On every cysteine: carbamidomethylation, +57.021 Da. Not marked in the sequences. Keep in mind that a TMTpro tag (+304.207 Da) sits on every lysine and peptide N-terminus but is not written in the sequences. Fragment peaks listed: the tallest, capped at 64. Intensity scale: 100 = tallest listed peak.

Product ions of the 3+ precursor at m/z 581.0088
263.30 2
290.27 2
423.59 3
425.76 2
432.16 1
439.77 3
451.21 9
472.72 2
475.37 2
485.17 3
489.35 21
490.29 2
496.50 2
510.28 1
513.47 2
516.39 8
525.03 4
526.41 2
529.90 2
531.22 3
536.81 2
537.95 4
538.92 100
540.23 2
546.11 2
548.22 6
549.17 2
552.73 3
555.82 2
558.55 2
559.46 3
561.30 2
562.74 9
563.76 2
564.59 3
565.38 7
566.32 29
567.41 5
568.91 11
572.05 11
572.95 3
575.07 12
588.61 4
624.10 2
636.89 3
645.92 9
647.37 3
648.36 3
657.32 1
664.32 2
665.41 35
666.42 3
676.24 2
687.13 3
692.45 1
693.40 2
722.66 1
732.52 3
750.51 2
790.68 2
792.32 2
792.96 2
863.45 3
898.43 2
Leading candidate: FNPSLNVVDK, 0.99
Mods: only the fixed ones
Cleavages seen: 5 of 9
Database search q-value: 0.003
Organism: Homo sapiens
Neutral mass: 1740.005 Da
Matched peaks: y5 2+ (439.77), y1 (451.21), b6 2+ (489.35), b7 2+ (538.92), y2 or b2 (566.32), parent-H2O 3+ (575.07), y3-H2O (647.37), y3-NH3 (648.36), y3 (665.41), y3 13C (666.42), b4 (750.51), b5 (863.45)

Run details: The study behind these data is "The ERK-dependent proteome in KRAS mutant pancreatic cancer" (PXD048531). Derived from Homo sapiens. Sample conditions: material: cultured cells; health: pancreatic ductal adenocarcinoma (KRAS mutant); extract: total peptides (global proteome); multiplexed conditions: SCH772984 1 uM vs vehicle (DMSO), 1 h and 24 h; fraction: 15. The sample was digested using trypsin. For these measurements the instrument was Orbitrap Fusion Lumos and fragmentation was done by CID. Fragments were measured at unit resolution, so match them within 0.5 m/z.